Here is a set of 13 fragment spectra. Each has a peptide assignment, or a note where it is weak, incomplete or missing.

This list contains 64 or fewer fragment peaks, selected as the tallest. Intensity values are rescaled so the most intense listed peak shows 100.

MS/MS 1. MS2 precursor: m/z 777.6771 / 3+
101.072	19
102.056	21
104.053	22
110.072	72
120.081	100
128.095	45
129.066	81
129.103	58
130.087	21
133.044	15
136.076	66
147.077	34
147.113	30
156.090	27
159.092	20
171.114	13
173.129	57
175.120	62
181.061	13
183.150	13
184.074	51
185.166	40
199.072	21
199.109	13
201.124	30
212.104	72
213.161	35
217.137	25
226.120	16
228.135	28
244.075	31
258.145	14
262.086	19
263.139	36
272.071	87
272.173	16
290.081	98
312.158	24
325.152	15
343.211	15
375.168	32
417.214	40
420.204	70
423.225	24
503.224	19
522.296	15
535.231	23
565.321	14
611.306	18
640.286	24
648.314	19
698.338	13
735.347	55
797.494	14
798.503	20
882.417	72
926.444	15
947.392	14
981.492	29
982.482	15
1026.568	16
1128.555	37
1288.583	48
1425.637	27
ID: EC(+57.02)IPNYQHC(+57.02)FVFSIDNMR with an M+1 precursor 0.95
Molecular formula: C101H148N28O30S3
Monoisotopic mass: 2329.0078 Da
Bonds covered: 11 of 17
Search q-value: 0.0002
Protein: Ribosome assembly factor mrt4 (mrt4, Q7S302)
Fragment assignments:
101.072 → immonium Q
102.056 → a1
104.053 → immonium M
110.072 → immonium H
120.081 → immonium F
133.044 → immonium C(cam)
136.076 → immonium Y
173.129 → internal SI-CO
175.120 → y1
201.124 → internal SI
212.104 → internal PN
262.086 → a2
272.071 → b2-H2O
290.081 → b2
375.168 → a3
420.204 → y3
503.224 → internal PNYQ
535.231 → y4
640.286 → internal PNYQH
648.314 → y5
735.347 → y6
882.417 → y7
981.492 → y8
1128.555 → y9
1288.583 → y10
1425.637 → y11

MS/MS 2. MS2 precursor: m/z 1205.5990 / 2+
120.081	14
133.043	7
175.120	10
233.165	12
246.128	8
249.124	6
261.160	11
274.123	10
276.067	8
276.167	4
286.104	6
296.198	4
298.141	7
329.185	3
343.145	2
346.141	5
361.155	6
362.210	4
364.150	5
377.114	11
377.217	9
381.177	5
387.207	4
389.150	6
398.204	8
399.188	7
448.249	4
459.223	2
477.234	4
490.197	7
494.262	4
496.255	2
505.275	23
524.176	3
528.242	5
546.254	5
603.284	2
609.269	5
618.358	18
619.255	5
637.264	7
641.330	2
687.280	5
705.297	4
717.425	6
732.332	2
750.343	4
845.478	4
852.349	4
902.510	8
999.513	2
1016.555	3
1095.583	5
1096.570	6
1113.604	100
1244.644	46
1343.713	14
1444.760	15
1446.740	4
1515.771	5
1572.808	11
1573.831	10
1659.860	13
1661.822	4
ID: LFTDC(+57.02)LSGATVMPNGGAVLGATTR with an M+1 precursor 0.99
Molecular formula: C102H169N29O34S2
Monoisotopic mass: 2408.1828 Da
Bonds covered: 21 of 23
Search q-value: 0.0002
Protein: Small ribosomal subunit protein mS29 (rsm23, Q7SD06)
Fragment assignments:
120.081 → immonium F
133.043 → immonium C(cam)
175.120 → y1
233.165 → a2
246.128 → internal C(+57.02)L-CO
249.124 → internal FT
261.160 → b2
274.123 → internal C(+57.02)L
276.067 → internal DC(+57.02)
276.167 → y2
329.185 → internal LSGA
343.145 → internal MPN
346.141 → internal FTD-H2O
361.155 → internal C(+57.02)LS
362.210 → b3
364.150 → internal FTD
377.114 → internal TDC(+57.02)
377.217 → y3
389.150 → internal DC(+57.02)L
448.249 → y4
459.223 → b4-H2O
477.234 → b4
490.197 → internal TDC(+57.02)L
496.255 → internal PNGGAV
505.275 → y5
609.269 → a5
618.358 → y6
619.255 → b5-H2O
637.264 → b5
717.425 → y7
732.332 → b6-H2O
750.343 → b6
845.478 → y9
902.510 → y10
999.513 → y11-NH3
1016.555 → y11
1095.583 → y12-H2O
1096.570 → y12-NH3
1113.604 → y12
1244.644 → y13
1343.713 → y14
1444.760 → y15
1515.771 → y16
1572.808 → y17
1659.860 → y18

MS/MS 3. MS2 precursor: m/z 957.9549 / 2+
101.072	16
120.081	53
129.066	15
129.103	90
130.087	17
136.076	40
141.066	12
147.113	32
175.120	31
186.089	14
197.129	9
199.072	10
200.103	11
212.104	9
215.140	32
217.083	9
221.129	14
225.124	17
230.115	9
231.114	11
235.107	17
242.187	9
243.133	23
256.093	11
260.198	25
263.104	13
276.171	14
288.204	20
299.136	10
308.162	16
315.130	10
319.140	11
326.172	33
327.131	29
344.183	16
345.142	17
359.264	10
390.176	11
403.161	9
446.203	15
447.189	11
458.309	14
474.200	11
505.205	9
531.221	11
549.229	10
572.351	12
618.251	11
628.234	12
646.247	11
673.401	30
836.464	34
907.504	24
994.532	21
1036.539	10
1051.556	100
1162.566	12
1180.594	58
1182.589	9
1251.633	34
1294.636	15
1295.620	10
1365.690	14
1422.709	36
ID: AGTDFGNAEGSAYTNAVLR with an M+1 precursor 0.99
Molecular formula: C81H124N24O30
Monoisotopic mass: 1912.8915 Da
Bonds covered: 16 of 18
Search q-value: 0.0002
Protein: Mitochondrial outer membrane beta-barrel protein Tob55 (tob55, V5IKW7)
Fragment assignments:
101.072 → a2
120.081 → immonium F
129.066 → b2
136.076 → immonium Y
175.120 → y1
186.089 → internal NA
199.072 → internal TD-H2O
212.104 → b3-H2O
217.083 → internal TD
230.115 → b3
235.107 → internal AY
263.104 → internal DF
288.204 → y2
315.130 → internal NAE
319.140 → internal FGN
327.131 → b4-H2O
345.142 → b4
390.176 → internal FGNA
458.309 → y4
474.200 → b5-H2O
531.221 → b6-H2O
549.229 → b6
572.351 → y5
646.247 → b7-NH3
673.401 → y6
836.464 → y7
907.504 → y8
994.532 → y9
1051.556 → y10
1180.594 → y11
1251.633 → y12
1365.690 → y13
1422.709 → y14

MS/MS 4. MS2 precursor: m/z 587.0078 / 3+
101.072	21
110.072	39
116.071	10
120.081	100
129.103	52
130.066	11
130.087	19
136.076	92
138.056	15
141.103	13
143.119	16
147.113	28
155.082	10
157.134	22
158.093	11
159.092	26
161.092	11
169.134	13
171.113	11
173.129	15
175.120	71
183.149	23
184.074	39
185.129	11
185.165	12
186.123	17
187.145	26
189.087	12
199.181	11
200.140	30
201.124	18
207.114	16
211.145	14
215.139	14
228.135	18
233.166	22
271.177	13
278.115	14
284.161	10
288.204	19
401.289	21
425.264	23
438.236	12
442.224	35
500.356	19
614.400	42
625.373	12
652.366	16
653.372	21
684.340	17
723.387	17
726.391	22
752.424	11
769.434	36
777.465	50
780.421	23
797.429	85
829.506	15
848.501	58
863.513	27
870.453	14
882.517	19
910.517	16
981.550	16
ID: INDRGVAAIAYNVLLR with an M+1 precursor 0.99
Molecular formula: C78H132N24O22
Monoisotopic mass: 1756.9948 Da
Bonds covered: 10 of 15
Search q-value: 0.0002
Protein: Mitochondrial outer membrane protein porin (B7H23.070, P07144)
Fragment assignments:
136.076 → immonium Y
158.093 → y1-NH3
175.120 → y1
200.140 → a2
228.135 → b2
271.177 → y2-NH3
288.204 → y2
401.289 → y3
500.356 → y4
614.400 → y5
726.391 → b7
769.434 → a8
777.465 → y6
797.429 → b8
848.501 → y7
882.517 → a9
910.517 → b9
981.550 → b10

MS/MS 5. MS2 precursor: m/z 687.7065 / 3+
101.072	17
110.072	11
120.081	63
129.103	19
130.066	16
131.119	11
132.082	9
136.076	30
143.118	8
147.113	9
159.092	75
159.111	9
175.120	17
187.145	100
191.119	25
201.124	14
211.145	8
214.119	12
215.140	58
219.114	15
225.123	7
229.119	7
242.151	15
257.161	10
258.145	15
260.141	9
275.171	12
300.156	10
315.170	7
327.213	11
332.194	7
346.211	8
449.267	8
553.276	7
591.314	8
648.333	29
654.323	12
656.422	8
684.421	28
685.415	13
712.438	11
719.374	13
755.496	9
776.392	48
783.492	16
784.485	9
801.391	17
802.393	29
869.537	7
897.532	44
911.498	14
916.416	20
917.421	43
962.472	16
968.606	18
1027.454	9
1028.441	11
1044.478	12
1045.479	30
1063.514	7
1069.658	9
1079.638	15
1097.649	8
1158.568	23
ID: GLRPLFVNVTWGAGGSTAQK with an M+2 precursor 0.99
Molecular formula: C93H147N27O26
Monoisotopic mass: 2058.1011 Da
Bonds covered: 13 of 19
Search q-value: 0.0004
Protein: Methylenetetrahydrofolate reductase 2 (NCU09545, Q7S2B6)
Fragment assignments:
101.072 → immonium Q
120.081 → immonium F
129.103 → y1-H2O
143.118 → a2
147.113 → y1
159.092 → immonium W
257.161 → y2-H2O
258.145 → y2-NH3
275.171 → y2
315.170 → internal NVT
327.213 → b3
346.211 → y3
449.267 → b8^2
591.314 → y6
648.333 → y7
656.422 → a6
684.421 → b6
719.374 → y8
755.496 → a7
776.392 → y9
783.492 → b7
869.537 → a8
897.532 → b8
962.472 → y10
1063.514 → y11
1069.658 → a10
1079.638 → b10-H2O
1097.649 → b10

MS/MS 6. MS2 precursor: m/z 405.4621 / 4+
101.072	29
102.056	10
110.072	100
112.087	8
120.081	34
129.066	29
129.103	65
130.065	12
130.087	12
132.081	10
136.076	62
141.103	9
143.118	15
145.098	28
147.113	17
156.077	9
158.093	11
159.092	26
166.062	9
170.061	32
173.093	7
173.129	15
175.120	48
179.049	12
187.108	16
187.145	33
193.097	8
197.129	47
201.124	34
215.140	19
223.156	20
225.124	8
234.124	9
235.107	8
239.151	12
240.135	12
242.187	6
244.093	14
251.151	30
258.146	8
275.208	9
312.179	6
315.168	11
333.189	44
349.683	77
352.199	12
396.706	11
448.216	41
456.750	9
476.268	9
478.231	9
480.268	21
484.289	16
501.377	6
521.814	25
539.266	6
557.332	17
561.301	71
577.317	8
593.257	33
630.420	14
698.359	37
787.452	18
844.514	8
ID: KEGYDITLHLDSAR with an M+1 precursor 0.99
Molecular formula: C70H112N20O24
Monoisotopic mass: 1616.8158 Da
Bonds covered: 10 of 13
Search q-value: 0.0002
Protein: Branched-chain-amino-acid aminotransferase (NCU00792, Q7SFT9)
Fragment assignments:
102.056 → immonium E
110.072 → immonium H
112.087 → immonium R-NH3
136.076 → immonium Y
158.093 → y1-NH3
175.120 → y1
187.145 → internal IT-CO
197.129 → internal IT-H2O
215.140 → internal IT
223.156 → internal LH-CO
240.135 → b2-H2O
251.151 → internal LH
258.146 → b2
315.168 → b3
333.189 → y3
349.683 → y6^2
352.199 → internal TLH
448.216 → y4
456.750 → y8^2
478.231 → b4
561.301 → y5
593.257 → b5
698.359 → y6

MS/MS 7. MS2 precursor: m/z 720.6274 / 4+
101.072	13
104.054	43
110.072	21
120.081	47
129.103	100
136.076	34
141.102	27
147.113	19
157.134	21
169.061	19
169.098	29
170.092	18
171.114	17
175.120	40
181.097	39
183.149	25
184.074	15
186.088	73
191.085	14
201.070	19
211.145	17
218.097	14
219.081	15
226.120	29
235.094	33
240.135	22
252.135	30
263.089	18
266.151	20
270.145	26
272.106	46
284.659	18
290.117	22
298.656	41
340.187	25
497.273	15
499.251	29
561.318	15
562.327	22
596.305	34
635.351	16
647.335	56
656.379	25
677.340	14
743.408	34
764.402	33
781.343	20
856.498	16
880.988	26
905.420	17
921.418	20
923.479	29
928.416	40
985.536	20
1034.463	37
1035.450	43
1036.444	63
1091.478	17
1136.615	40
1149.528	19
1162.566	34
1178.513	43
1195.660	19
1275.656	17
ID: SDKPAPPAPTAPATSTLLKEEEPMFPR with an M+1 precursor 0.90
Molecular formula: C128H204N32O41S
Monoisotopic mass: 2877.4582 Da
Bonds covered: 10 of 26
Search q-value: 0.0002
Protein: rRNA biogenesis protein RRP5 (NCU06272, Q7SB69)
Fragment assignments:
104.054 → immonium M
120.081 → immonium F
175.120 → y1
240.135 → internal APA
252.135 → internal APT-H2O
266.151 → internal PAP
270.145 → internal APT
298.656 → b6^2
499.251 → b5
596.305 → b6
647.335 → y5
764.402 → b8
905.420 → y7
923.479 → y16^2
1034.463 → y8
1162.566 → y9
1275.656 → y10

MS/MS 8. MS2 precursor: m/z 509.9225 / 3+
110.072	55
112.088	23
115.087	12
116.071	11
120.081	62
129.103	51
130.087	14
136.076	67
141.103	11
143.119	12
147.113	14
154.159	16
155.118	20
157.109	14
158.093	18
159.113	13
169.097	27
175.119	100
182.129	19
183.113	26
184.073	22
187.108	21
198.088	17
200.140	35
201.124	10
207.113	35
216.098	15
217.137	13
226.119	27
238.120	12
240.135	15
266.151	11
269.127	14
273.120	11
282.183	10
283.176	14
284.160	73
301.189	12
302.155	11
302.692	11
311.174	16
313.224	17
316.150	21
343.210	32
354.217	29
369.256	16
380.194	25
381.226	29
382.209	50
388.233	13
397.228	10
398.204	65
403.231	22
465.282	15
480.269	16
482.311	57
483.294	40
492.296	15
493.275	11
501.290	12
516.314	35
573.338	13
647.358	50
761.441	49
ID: RKS(+79.97)SQNVMIIDR with an M+1 precursor 0.40 / RKSS(+79.97)QNVMIIDR with an M+1 precursor 0.35
The site of the modification is ambiguous.
Fragment assignments for the first candidate:
112.088 → immonium R-NH3
157.109 → y1-H2O
158.093 → y1-NH3
175.119 → y1
273.120 → y2-NH3
403.231 → y3
516.314 → y4
647.358 → y5

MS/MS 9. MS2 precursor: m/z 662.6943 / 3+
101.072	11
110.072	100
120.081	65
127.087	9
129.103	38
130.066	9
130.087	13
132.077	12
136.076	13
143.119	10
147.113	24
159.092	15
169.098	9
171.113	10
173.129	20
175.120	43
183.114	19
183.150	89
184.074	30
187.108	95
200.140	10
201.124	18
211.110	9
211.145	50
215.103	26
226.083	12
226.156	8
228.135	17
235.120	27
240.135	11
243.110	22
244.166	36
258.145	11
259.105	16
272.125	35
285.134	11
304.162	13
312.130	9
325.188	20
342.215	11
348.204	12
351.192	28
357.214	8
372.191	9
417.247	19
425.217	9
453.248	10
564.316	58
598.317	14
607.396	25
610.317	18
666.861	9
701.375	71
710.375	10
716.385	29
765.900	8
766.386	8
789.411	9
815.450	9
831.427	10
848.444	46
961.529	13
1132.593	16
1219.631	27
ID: IPLNQSLSGNLFHFLER with an M+1 precursor 0.99
Molecular formula: C91H141N25O25
Monoisotopic mass: 1984.0530 Da
Bonds covered: 13 of 16
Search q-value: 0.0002
Protein: Transcription initiation factor TFIID subunit (NCU04136, Q1K7L8)
Fragment assignments:
101.072 → immonium Q
110.072 → immonium H
120.081 → immonium F
173.129 → internal SL-CO
175.120 → y1
183.114 → internal SL-H2O
183.150 → a2
200.140 → internal LN-CO
201.124 → internal SL
211.145 → b2
228.135 → internal LN
240.135 → internal LSG-H2O
243.110 → internal NQ
258.145 → internal LSG
259.105 → internal SGN
285.134 → internal FH
304.162 → y2
325.188 → internal PLN
351.192 → y5^2
372.191 → internal LSGN
417.247 → y3
453.248 → internal PLNQ
564.316 → y4
610.317 → y10^2
666.861 → y11^2
701.375 → y5
710.375 → y12^2
831.427 → y14^2
848.444 → y6
961.529 → y7
1132.593 → y9
1219.631 → y10

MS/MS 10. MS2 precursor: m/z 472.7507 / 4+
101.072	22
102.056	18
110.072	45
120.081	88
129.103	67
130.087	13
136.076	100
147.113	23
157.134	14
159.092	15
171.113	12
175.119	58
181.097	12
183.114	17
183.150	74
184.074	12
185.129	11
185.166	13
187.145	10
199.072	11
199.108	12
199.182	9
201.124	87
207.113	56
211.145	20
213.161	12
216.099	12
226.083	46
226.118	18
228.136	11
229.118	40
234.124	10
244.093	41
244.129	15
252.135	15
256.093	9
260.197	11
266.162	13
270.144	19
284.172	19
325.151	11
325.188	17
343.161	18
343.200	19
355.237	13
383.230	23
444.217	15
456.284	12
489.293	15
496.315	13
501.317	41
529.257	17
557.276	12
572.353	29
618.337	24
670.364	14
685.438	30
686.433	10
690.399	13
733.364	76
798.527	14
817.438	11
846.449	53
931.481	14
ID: DKVIQGSEVNFLC(+57.02)IHK with an M+1 precursor 0.98
Molecular formula: C83H135N23O25S
Monoisotopic mass: 1885.9720 Da
Bonds covered: 8 of 15
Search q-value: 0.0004
Protein: Glycylpeptide N-tetradecanoyltransferase (gtt-1, Q7S3C8)
Fragment assignments:
101.072 → immonium Q
102.056 → immonium E
110.072 → immonium H
120.081 → immonium F
129.103 → y1-H2O
130.087 → y1-NH3
147.113 → y1
226.118 → b2-H2O
244.129 → b2
266.162 → y2-H2O
284.172 → y2
325.188 → b3-H2O
343.200 → b3
456.284 → b4
670.364 → y5
817.438 → y6
931.481 → y7

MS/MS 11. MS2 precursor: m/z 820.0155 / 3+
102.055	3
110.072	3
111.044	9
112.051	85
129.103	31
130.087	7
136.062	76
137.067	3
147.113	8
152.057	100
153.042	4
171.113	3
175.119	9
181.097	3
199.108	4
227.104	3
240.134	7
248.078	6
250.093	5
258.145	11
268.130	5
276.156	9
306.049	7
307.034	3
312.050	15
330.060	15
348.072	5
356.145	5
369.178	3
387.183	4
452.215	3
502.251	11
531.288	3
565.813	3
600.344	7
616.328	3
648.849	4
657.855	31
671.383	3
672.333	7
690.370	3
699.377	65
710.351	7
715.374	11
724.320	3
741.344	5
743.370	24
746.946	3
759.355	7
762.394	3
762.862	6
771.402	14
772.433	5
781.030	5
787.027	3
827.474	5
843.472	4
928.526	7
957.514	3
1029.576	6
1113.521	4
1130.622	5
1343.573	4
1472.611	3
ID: LREEGSAPTGDDDEKSST(+79.97)PEEK with an M+1 precursor 0.40 / LREEGSAPTGDDDEKS(+79.97)STPEEK with an M+1 precursor 0.25 / LREEGSAPTGDDDEKSS(+79.97)TPEEK with an M+1 precursor 0.25
The site of the modification is ambiguous.
Protein: GTPase-activating protein GYP5 (NCU08499, Q7RUP0)
Fragment assignments for the first candidate:
102.055 → immonium E
129.103 → y1-H2O
130.087 → y1-NH3
147.113 → y1
258.145 → y2-H2O
276.156 → y2
502.251 → y4
672.333 → b6
715.374 → a7
743.370 → b7
759.355 → y7-H3PO4
787.027 → precursor-H3PO4^3
1113.521 → b11
1343.573 → b13
1472.611 → b14

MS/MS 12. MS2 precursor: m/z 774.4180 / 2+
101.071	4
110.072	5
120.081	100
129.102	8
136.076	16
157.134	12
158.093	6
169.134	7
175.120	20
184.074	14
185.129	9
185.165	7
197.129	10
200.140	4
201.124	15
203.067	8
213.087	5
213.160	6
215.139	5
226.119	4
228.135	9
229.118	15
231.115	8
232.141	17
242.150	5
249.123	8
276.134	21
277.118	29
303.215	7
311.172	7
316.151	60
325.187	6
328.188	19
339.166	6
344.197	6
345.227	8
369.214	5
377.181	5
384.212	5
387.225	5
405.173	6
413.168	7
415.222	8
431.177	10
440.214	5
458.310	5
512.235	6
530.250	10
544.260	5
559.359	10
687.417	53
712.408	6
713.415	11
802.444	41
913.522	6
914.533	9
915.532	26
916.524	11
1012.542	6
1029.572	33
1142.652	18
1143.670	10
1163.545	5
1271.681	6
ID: GAFELNLDGATLLGR with an M+1 precursor 0.99
Molecular formula: C68H111N19O22
Monoisotopic mass: 1545.8151 Da
Bonds covered: 11 of 14
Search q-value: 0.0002
Protein: Serine/threonine-protein kinase (camk-4, V5IPS5)
Fragment assignments:
101.071 → a2
120.081 → immonium F
158.093 → y1-NH3
175.120 → y1
197.129 → internal TL-H2O
200.140 → internal LN-CO
201.124 → internal LD-CO
215.139 → internal TL
228.135 → internal LN
229.118 → internal LD
232.141 → y2
249.123 → internal FE-CO
276.134 → b3
277.118 → internal FE
345.227 → y3
377.181 → a4
405.173 → b4
458.310 → y4
559.359 → y5
687.417 → y7
802.444 → y8
915.532 → y9
1012.542 → y10-NH3
1029.572 → y10
1142.652 → y11
1271.681 → y12

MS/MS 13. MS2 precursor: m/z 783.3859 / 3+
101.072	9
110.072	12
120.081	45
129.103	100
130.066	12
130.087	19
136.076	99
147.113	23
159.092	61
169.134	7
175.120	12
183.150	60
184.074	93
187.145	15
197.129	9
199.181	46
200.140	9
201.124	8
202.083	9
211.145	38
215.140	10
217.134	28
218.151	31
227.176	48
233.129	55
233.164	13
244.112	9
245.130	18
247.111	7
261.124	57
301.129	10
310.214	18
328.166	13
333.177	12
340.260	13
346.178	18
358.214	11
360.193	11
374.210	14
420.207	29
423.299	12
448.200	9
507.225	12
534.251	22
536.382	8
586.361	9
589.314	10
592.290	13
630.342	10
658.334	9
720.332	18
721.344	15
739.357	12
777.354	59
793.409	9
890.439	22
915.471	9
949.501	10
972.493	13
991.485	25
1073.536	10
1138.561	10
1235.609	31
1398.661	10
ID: YPLFGGWKYPFTIGWNSDAK with an M+1 precursor 0.99
Molecular formula: C116H155N25O28
Monoisotopic mass: 2346.1473 Da
Bonds covered: 14 of 19
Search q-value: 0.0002
Protein: Dolichyl-diphosphooligosaccharide--protein glycosyltransferase subunit 1 (NCU02541, Q7SHS3)
Fragment assignments:
120.081 → immonium F
129.103 → y1-H2O
130.087 → y1-NH3
136.076 → immonium Y
147.113 → y1
159.092 → immonium W
183.150 → internal PL-CO
184.074 → internal NS-H2O
187.145 → internal TI-CO
197.129 → internal TI-H2O
200.140 → y2-H2O
201.124 → y2-NH3
202.083 → internal NS
211.145 → internal PL
215.140 → internal TI
217.134 → internal PF-CO
218.151 → y2
233.129 → a2
245.130 → internal PF
261.124 → b2
301.129 → internal WN
328.166 → internal PFT-H2O
333.177 → y3
346.178 → internal PFT
358.214 → internal PLF
374.210 → b3
420.207 → y4
448.200 → internal FGGW
534.251 → y5
658.334 → internal PLFGGW
720.332 → y6
777.354 → y7
890.439 → y8
949.501 → b8
991.485 → y9
1138.561 → y10
1235.609 → y11
1398.661 → y12

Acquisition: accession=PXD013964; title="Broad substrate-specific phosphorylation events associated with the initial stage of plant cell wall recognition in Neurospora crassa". The sample under study is from Neurospora crassa. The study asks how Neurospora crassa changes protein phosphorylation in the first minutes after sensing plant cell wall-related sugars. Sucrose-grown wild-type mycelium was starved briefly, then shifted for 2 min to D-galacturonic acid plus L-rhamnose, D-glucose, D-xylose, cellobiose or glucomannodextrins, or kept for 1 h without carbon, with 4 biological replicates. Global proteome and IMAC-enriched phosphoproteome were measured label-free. The protease here was trypsin. For these measurements the instrument was Q Exactive.